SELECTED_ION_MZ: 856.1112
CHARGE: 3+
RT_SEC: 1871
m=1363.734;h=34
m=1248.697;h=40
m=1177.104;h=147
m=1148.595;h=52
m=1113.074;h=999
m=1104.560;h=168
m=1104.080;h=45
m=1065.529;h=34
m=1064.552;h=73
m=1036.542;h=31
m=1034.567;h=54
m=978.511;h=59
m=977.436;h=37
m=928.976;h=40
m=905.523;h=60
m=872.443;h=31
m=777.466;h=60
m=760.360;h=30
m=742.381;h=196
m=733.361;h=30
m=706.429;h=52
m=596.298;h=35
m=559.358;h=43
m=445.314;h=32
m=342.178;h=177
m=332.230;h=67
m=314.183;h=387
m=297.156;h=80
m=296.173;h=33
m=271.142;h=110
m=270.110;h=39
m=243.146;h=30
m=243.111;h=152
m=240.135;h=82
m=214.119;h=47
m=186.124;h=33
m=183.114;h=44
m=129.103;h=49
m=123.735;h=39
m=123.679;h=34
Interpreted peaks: 332.23 [y(3)] | 445.31 [y(4)] | 559.36 [y(5)] | 706.43 [y(6)] | 777.47 [y(7)] | 905.52 [y(8)] | 1034.57 [y(9)] | 1248.70 [y(11)] | 1363.73 [y(12)] | 872.44 [y(15)++] | 928.98 [y(16)++] | 978.51 [y(17)++] | 1064.55 [y(19)++] | 1113.07 [y(20)++] | 1148.60 [y(21)++] | 1177.10 [y(22)++] | 214.12 [b(3)] | 271.14 [b(4)] | 342.18 [b(5)] | 129.10 [y(1)-H2O] | 1104.56 [y(20)-NH3++] | 186.12 [a(3)] | 243.15 [a(4)] | 314.18 [a(5)] | 270.11 [PGD internal]
First choice: GGVGAPGDVLNHEDTLEQAFNIGKK - secure
Modified residues: none | Theoretical neutral mass: 2565.2823 Da | Mass error: +11.5 ppm | Cleavages seen: 16 of 24

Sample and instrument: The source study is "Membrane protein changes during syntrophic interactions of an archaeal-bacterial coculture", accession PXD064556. The study covers Nitratidesulfovibrio vulgaris str. Hildenborough and Methanococcus maripaludis S2. The protein sample was treated with trypsin for digestion. Acquisition details: instrument Orbitrap Exploris 480, fragmentation HCD.